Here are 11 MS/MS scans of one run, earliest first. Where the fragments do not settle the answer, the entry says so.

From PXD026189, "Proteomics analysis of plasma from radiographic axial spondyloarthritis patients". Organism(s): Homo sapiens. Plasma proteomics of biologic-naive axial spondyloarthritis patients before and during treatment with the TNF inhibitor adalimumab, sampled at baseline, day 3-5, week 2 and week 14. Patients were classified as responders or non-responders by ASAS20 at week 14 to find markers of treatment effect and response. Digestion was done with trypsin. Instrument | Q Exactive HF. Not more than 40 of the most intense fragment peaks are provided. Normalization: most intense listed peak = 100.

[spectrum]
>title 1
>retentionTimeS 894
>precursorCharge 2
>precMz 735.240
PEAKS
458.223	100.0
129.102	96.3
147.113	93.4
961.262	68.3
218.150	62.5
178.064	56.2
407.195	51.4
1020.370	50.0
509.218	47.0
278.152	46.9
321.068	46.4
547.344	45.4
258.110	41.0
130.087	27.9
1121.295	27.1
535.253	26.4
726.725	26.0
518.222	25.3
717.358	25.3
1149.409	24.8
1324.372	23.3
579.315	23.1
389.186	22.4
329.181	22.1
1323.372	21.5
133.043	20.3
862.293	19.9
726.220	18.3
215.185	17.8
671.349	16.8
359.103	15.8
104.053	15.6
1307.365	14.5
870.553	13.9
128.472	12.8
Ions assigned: 147.113 is y(1) +K | 218.150 is y(2) +A | 509.218 is y(4) +C[Carbamidomethyl]M | 862.293 is y(7) +SE[Cation:Na]D | 1020.370 is y(9) +SA | 1149.409 is y(10) +E | 321.068 is b(2) +C[Carbamidomethyl]C[Carbamidomethyl] | 961.262 is b(8) | 1121.295 is b(9) +C[Carbamidomethyl] | 1323.372 is b(11) +MA | 129.102 is y(1)-H2O | 130.087 is y(1)-NH3 | 133.043 is a(1) | 726.725 is precursor-NH3 2+ | 104.053 is M immonium | 1324.372 is b(11) isotope
Assignment: C[Carbamidomethyl]C[Carbamidomethyl]ESASEDC[Carbamidomethyl]MAK plus a sodium ion in place of a proton (+21.982 Da), site not determined, 90%

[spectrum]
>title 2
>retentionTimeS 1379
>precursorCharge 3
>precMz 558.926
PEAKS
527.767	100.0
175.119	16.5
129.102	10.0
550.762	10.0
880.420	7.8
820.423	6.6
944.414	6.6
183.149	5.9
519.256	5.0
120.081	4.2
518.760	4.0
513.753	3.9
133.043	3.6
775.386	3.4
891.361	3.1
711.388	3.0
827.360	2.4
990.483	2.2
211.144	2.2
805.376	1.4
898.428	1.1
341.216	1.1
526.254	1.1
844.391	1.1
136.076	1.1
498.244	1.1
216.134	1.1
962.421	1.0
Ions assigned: 820.423 is y(7) | 526.254 is y(9) 2+ +AC[Carbamidomethyl] | 216.134 is b(2) +SK | 129.102 is y(1)-H2O | 120.081 is F immonium | 133.043 is C(cam) immonium
Assignment: SKFTC[Carbamidomethyl]AC[Carbamidomethyl]PDQ[Deamidated]FKGK, 55%

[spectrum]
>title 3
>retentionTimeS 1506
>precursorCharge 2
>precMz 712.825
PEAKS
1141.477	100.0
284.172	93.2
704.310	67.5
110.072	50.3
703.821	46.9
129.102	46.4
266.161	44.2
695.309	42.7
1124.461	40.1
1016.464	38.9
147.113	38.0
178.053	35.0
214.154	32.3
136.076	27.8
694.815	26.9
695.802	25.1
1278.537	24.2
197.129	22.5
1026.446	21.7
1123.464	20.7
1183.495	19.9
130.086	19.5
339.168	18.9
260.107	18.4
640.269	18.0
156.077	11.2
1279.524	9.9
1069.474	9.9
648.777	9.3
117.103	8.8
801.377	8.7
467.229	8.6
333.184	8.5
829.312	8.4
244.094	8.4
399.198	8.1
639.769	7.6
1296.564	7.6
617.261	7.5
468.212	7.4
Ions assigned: 147.113 is y(1) +K | 284.172 is y(2) +H | 399.198 is y(3) +D | 1183.495 is y(9) | 1296.564 is y(10) +L | 1026.446 is b(8) | 1141.477 is b(9) +D | 1278.537 is b(10) +H | 639.769 is b(10) 2+ | 129.102 is y(1)-H2O | 130.086 is y(1)-NH3 | 266.161 is y(2)-H2O | 339.168 is b(3)-NH3 | 1123.464 is b(9)-H2O | 1124.461 is b(9)-NH3 | 214.154 is a(2) | 703.821 is precursor-H2O 2+ | 704.310 is precursor-NH3 2+ | 110.072 is H immonium | 136.076 is Y immonium
Assignment: QLNEINYEDHK with a sodium ion in place of a proton (+21.982 Da); the site is not settled, 90%

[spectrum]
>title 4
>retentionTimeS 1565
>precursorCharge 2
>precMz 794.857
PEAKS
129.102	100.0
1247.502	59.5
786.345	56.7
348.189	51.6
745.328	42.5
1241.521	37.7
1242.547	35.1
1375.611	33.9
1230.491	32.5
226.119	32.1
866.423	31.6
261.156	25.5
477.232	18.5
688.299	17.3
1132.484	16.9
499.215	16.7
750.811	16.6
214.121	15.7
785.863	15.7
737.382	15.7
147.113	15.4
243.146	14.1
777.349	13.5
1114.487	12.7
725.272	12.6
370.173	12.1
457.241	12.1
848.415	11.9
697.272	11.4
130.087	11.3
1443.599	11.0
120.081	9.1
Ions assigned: 147.113 is y(1) +K | 261.156 is y(2) +N | 348.189 is y(3) +S | 477.232 is y(4) +E | 737.382 is y(6) +FI | 866.423 is y(7) +E | 1132.484 is y(9) +D[Cation:Na]E | 1247.502 is y(10) +D | 1375.611 is y(11) +K | 688.299 is y(11) 2+ | 745.328 is y(12) 2+ +N | 214.121 is b(2) +VN | 457.241 is b(4) +KD | 1241.521 is b(10) | 129.102 is y(1)-H2O | 130.087 is y(1)-NH3 | 243.146 is y(2)-H2O | 848.415 is y(7)-H2O | 1114.487 is y(9)-H2O | 1230.491 is y(10)-NH3 | 785.863 is precursor-H2O 2+ | 786.345 is precursor-NH3 2+ | 120.081 is F immonium
Assignment: VNKDDEEFIESNK with a sodium ion in place of a proton (+21.982 Da); the site is not settled, 90%

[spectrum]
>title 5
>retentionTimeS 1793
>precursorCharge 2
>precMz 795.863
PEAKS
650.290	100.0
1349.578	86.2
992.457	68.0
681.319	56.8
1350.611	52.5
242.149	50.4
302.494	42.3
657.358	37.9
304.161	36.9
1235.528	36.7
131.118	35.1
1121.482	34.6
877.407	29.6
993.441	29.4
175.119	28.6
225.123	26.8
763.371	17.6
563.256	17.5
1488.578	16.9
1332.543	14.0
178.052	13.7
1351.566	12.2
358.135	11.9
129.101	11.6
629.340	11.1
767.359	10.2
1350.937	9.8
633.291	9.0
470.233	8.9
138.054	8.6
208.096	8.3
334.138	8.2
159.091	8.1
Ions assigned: 175.119 is y(1) +R | 304.161 is y(2) +E | 563.256 is y(4) +C[Carbamidomethyl]V | 650.290 is y(5) +S | 763.371 is y(6) +I | 877.407 is y(7) +N | 992.457 is y(8) +N[Deamidated] | 1121.482 is y(9) +E | 1235.528 is y(10) +N | 1349.578 is y(11) +N | 242.149 is b(2) +LQ | 470.233 is b(4) +NN | 1332.543 is y(11)-NH3 | 225.123 is b(2)-NH3 | 358.135 is internal NNE
Assignment: LQNNEN[Deamidated]NISC[Carbamidomethyl]VER, 90%; else LQNNENN[Deamidated]ISC[Carbamidomethyl]VER, 5%
Positional isomers that this scan does not fully resolve.
Bonds covered: 10 of 12 | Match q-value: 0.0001

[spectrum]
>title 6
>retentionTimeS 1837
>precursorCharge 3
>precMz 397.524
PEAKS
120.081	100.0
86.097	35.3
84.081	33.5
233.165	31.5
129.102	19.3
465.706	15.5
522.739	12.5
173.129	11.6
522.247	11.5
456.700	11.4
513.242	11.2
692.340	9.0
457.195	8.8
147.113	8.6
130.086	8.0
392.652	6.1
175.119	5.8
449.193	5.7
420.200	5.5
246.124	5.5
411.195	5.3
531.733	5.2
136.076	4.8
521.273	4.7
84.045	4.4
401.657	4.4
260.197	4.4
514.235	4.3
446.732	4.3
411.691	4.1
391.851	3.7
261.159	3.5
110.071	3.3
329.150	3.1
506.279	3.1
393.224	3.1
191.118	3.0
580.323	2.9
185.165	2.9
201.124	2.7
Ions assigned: 147.113 is y(1) +K | 506.279 is y(4) +AC[Carbamidomethyl]K | 465.706 is y(8) 2+ | 522.247 is y(9) 2+ +I | 261.159 is b(2) +FI | 129.102 is y(1)-H2O | 130.086 is y(1)-NH3 | 456.700 is y(8)-H2O 2+ | 457.195 is y(8)-NH3 2+ | 513.242 is y(9)-H2O 2+ | 233.165 is a(2) | 391.851 is precursor-NH3 3+ | 173.129 is internal IS-CO | 201.124 is internal IS | 84.081 is K-NH3 immonium | 86.097 is L/I immonium | 120.081 is F immonium
Assignment: FISLGEAC[Carbamidomethyl]KK and a calcium ion in place of two protons (+37.947 Da), position not fixed by the fragments, 40%

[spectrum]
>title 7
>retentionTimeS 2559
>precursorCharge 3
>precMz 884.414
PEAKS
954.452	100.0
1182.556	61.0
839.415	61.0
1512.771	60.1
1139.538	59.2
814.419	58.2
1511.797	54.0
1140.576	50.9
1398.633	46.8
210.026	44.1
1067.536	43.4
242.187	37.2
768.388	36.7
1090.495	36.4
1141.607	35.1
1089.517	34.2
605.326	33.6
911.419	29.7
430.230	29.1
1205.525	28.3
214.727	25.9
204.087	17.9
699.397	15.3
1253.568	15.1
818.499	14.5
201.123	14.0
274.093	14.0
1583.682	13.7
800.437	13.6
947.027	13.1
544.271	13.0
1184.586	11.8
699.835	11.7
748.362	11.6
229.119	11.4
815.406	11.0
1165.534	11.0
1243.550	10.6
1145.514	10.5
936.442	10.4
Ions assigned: 605.326 is y(5) | 768.388 is y(6) +Y | 839.415 is y(7) +A | 954.452 is y(8) +D | 1067.536 is y(9) +L | 1182.556 is y(10) +D | 1398.633 is y(12) +SQ[Deamidated] | 699.835 is y(12) 2+ | 1090.495 is y(18) 2+ | 242.187 is b(2) +LK | 1089.517 is b(9) | 1583.682 is b(13) | 936.442 is y(8)-H2O | 1165.534 is y(10)-NH3 | 1145.514 is y(19)-H2O 2+ | 1243.550 is b(21)-H2O 2+ | 201.123 is internal DL-CO | 229.119 is internal DL
Assignment: LKTQFNNNEYSQ[Deamidated]DLDAYNTKDK picked at isotope +1, 85%
Bonds covered: 10 of 21

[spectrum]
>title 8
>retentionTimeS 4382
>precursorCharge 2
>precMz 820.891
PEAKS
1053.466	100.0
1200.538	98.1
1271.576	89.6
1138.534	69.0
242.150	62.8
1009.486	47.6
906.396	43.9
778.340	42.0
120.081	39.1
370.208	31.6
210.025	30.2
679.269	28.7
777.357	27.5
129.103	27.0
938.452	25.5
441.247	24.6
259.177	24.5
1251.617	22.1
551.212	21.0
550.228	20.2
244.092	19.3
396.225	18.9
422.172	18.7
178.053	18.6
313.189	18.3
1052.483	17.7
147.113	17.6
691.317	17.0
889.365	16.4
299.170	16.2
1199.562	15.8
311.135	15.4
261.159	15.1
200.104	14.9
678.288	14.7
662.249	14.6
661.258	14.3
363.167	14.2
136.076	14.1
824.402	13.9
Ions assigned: 147.113 is y(1) +K | 422.172 is y(3) +C[Carbamidomethyl]N[Deamidated] | 551.212 is y(4) +E | 679.269 is y(5) +Q | 778.340 is y(6) +V | 906.396 is y(7) +Q | 1053.466 is y(8) +F | 1200.538 is y(9) +F | 1271.576 is y(10) +A | 242.150 is b(3) +AGL | 370.208 is b(4) +Q | 441.247 is b(5) +A | 129.103 is y(1)-H2O | 661.258 is y(5)-H2O | 662.249 is y(5)-NH3 | 889.365 is y(7)-NH3 | 691.317 is y(11)-H2O 2+ | 200.104 is internal QA | 299.170 is internal GLQ | 313.189 is internal LQA | 120.081 is F immonium
Assignment: AGLQAFFQVQEC[Carbamidomethyl]N[Deamidated]K, 95%
Bonds covered: 10 of 13

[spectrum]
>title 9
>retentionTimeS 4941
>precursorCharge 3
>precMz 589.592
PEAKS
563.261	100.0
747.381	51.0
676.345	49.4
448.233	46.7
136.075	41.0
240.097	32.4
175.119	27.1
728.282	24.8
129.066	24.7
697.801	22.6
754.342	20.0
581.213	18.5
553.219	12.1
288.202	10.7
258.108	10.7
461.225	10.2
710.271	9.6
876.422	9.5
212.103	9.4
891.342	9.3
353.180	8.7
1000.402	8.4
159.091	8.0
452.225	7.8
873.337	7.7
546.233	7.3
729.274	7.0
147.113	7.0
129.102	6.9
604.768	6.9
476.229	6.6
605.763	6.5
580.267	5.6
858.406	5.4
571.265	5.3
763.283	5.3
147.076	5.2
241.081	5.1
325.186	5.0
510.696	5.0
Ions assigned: none made
Assignment: no reliable match

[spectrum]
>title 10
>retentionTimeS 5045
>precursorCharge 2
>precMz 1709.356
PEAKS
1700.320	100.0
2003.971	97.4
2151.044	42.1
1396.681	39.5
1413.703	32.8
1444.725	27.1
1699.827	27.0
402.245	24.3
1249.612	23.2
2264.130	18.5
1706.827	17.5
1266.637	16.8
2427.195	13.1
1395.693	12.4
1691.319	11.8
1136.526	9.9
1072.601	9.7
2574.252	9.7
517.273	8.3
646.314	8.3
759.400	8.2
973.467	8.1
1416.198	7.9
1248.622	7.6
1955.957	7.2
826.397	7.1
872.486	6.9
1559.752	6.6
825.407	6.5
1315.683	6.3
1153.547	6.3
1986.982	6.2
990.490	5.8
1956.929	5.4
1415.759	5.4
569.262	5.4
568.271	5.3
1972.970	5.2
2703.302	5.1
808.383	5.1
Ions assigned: 402.245 is y(3) +NIR | 517.273 is y(4) +D | 646.314 is y(5) +E | 759.400 is y(6) +L | 872.486 is y(7) +L | 1072.601 is y(9) +SL | 1315.683 is y(11) +NE | 1444.725 is y(12) +E | 1559.752 is y(13) +D | 1706.827 is y(14) +F | 2003.971 is y(17) +PTV | 2151.044 is y(18) +F | 2264.130 is y(19) +L | 2427.195 is y(20) +Y | 2574.252 is y(21) +F | 2703.302 is y(22) +E | 1416.198 is y(23) 2+ +K | 990.490 is b(8) | 1153.547 is b(9) +Y | 1266.637 is b(10) +L | 1413.703 is b(11) +F | 1972.970 is b(16) | 1986.982 is y(17)-NH3 | 568.271 is b(5)-H2O | 569.262 is b(5)-NH3 | 825.407 is b(7)-H2O | 826.397 is b(7)-NH3 | 973.467 is b(8)-NH3 | 1136.526 is b(9)-NH3 | 1248.622 is b(10)-H2O | 1249.612 is b(10)-NH3 | 1395.693 is b(11)-H2O | 1396.681 is b(11)-NH3 | 1955.957 is b(16)-NH3 | 1699.827 is precursor-H2O 2+ | 1700.320 is precursor-NH3 2+
Assignment: QKDVDKEFYLFPTVFDENESLLLEDNIR picked at isotope +1, 99%
Bonds covered: 17 of 27 | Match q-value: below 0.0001

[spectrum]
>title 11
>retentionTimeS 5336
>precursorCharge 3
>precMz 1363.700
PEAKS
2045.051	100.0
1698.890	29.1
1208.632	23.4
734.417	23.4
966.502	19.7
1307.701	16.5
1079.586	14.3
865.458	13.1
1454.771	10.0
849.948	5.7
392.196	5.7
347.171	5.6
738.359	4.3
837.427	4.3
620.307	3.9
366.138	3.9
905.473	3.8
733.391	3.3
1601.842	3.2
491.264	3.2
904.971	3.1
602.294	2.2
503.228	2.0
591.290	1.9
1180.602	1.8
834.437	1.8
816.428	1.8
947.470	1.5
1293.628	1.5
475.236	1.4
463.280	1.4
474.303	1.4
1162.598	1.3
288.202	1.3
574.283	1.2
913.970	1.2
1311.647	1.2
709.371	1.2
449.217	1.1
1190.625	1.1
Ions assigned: none made
Assignment: unassigned